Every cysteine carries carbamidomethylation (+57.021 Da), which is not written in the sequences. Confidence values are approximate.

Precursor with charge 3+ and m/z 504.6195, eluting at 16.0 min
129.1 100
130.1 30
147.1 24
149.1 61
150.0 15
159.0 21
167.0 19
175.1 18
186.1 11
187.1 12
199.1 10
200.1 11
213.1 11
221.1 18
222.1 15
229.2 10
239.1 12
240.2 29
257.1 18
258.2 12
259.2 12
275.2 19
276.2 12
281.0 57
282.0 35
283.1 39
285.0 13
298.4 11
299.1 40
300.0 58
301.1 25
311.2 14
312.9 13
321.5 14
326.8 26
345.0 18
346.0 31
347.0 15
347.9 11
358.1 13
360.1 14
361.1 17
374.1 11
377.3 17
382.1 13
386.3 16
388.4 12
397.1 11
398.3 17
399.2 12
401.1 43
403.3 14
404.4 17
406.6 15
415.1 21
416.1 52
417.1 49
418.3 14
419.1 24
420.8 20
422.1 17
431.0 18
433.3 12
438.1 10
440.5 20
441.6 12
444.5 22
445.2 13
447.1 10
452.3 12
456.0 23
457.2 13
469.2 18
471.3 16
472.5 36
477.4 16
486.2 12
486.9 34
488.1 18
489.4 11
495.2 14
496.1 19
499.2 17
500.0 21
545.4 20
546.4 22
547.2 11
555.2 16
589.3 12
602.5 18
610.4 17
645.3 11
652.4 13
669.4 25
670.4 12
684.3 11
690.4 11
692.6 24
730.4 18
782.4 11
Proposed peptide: KFQQHIQAQQKK - high, 99%
Chemical formula: C67H110N22O18
Precursor error: -0.1 ppm
Matched intensity: 13%
Backbone bonds with an ion: 7 of 11
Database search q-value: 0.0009
Organism: Mus musculus
Measured neutral mass: 1510.837 Da
Matched peaks: 129.1 y1-18, 147.1 y1, 275.2 y2, 403.3 y3, 404.4 b3, 669.4 b5, 670.4 b5 iso1, 692.6 y11^2+, 730.4 y6, 782.4 b6

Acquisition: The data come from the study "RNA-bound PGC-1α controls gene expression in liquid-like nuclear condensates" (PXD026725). Taxonomy: Mus musculus. Digestion: trypsin. Low-resolution MS/MS; allow 0.5 m/z on fragment masses.